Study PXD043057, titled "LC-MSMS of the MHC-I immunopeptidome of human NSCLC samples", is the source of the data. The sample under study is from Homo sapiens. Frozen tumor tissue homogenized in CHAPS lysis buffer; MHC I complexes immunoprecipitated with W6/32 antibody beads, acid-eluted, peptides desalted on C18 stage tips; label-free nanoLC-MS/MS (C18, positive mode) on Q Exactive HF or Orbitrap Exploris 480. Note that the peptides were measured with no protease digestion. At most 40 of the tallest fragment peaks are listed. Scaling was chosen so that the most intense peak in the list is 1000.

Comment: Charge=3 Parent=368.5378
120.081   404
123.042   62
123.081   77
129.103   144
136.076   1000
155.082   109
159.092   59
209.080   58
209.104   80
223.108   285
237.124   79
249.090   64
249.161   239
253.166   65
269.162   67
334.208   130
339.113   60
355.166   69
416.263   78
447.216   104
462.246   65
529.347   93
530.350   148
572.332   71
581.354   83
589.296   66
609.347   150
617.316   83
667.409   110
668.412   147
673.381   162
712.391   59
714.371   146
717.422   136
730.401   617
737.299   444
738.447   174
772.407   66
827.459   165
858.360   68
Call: IYPGTFRHL [almost certain]
Mods: none | Elemental formula: C53H78N14O12 | Monoisotopic mass: 1102.5924 Da | Error: -0.7 ppm | Explained intensity: 47% | Cleavages seen: 5 of 8 | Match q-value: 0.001 | Protein match: Reticulon-4 receptor-like 2 (RTN4RL2, Q86UN3) | Residues: 97-105 | Protein's organism: Homo sapiens | Neutral mass: 1102.592 Da | Order taken from the database: I1-Y2, F6-R7, H8-L9
What each peak is:
y2: 269.162
y4: 572.332
y5: 673.381
y6: 730.401
y7: 827.459
y6-H2O: 712.391
a2: 249.161
int(PG): 155.082
int(GTFR): 462.246
immonium F: 120.081
immonium Y: 136.076